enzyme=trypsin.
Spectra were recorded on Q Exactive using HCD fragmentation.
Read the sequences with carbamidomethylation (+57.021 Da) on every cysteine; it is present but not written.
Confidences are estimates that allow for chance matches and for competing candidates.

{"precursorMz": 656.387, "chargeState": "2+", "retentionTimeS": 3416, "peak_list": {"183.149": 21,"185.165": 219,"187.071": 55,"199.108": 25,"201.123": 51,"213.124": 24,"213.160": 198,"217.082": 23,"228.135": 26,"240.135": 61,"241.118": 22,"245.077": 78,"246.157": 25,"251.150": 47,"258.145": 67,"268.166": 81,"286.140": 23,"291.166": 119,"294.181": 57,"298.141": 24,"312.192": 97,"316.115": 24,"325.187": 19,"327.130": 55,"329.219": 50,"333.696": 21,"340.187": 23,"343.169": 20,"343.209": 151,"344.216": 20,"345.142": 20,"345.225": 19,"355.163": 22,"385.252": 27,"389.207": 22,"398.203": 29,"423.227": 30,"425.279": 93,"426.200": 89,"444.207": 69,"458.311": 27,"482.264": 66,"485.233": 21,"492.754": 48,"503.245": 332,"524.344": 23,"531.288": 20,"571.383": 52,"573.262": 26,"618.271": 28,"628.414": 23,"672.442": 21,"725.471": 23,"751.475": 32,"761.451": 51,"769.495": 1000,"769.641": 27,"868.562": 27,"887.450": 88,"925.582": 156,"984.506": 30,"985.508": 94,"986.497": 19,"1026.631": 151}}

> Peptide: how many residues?
A total of 13 residues.

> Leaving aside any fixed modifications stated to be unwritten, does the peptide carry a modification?
None.

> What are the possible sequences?
ADVTGVPTLLVAR
Probability correct: 0.99

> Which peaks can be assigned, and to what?
185.165 int(LV-CO), 187.071 b2, 199.108 int(PT), 201.123 int(VT), 213.160 int(LV), 246.157 y2, 258.145 a3, 286.140 b3, 294.181 int(PTL-H2O), 312.192 int(PTL), 345.225 y3, 385.252 y7²⁺, 425.279 int(PTLL), 426.200 b5-H2O, 444.207 b5, 458.311 y4, 524.344 int(PTLLV), 672.442 y6, 751.475 y7-H2O, 769.495 y7, 868.562 y8, 925.582 y9, 1026.631 y10